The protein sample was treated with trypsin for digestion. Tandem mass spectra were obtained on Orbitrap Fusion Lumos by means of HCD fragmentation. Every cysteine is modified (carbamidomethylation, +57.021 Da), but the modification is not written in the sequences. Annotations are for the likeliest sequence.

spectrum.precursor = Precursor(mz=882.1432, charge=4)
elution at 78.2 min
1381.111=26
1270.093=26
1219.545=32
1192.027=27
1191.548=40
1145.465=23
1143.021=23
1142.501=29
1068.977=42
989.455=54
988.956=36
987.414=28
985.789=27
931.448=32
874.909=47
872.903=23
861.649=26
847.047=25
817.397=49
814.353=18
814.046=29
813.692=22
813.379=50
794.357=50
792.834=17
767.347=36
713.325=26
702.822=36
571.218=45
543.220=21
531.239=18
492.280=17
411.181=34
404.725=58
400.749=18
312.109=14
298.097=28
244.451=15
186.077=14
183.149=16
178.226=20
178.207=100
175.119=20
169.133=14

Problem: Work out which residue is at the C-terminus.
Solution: Arginine, symbol R.

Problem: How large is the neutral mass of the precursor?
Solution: Neutral mass: 3524.544 Da; formula: (m/z − 1.00728) × 4.

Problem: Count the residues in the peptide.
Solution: Residue count: 30.

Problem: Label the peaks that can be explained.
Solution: 175.119 is y1, 404.725 is y7^2, 702.822 is y12^2, 817.397 is y14^2, 874.909 is y15^2, 931.448 is y16^2, 988.956 is y17^2, 1068.977 is y18^2, 1142.501 is y19^2, 794.357 is y20^3, 1219.545 is y21^2, 813.379 is y21^3, 1270.093 is y22^2, 847.047 is y22^3, 985.789 is y26^3, 411.181 is b3, 571.218 is b4, 767.347 is b6, 987.414 is b8, 1145.465 is b10, 543.220 is a4, 298.097 is CH internal, 989.455 is y17^2+i

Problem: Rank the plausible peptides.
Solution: LCHCPVGYTGPFCDLDTKASCYDGRGLSYR, probability 99%

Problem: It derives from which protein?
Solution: Coagulation factor XII (F12, F7FY72), residues 197 to 226 (shared; other genes: 1).